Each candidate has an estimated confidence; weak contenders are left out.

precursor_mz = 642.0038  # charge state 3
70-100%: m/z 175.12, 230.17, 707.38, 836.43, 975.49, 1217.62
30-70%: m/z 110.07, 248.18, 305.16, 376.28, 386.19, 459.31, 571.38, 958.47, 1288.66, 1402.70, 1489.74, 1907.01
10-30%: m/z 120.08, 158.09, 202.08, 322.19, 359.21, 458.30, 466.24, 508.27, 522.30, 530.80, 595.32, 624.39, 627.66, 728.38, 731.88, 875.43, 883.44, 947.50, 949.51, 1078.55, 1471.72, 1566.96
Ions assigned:
| m/z | ion |
|---|---|
| 120.08 | immonium F |
| 158.09 | y1-NH3 |
| 175.12 | y1 |
| 202.08 | internal-NS |
| 230.17 | tag ion |
| 305.16 | y2-NH3 |
| 322.19 | y2 |
| 522.30 | y4 |
| 707.38 | y6 |
| 728.38 | b4-NH3 |
| 836.43 | y7 |
| 947.50 | a6 |
| 949.51 | y8 |
| 958.47 | b6-NH3 |
| 975.49 | b6 |
| 1078.55 | y9 |
| 1217.62 | b8 |
| 1288.66 | b9 |
| 1402.70 | b10 |
| 1471.72 | b11-H2O |
| 1489.74 | b11 |
Possible peptides: {"[TMT6plex]-TREETELEANSIFR": 0.99}
Modifications: a TMT 6/10/11-plex tag on the N-terminus; Molecular formula: C79[13C]4H135N22[15N]O29; Explained intensity: 60%; Observed mass: 1922.990 Da; Stretches of unproven order: T1-T5

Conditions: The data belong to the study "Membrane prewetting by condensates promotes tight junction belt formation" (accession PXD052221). Sampled organism(s): Canis lupus familiaris. The sample was digested using trypsin. The instrument in this experiment was Orbitrap Fusion Lumos.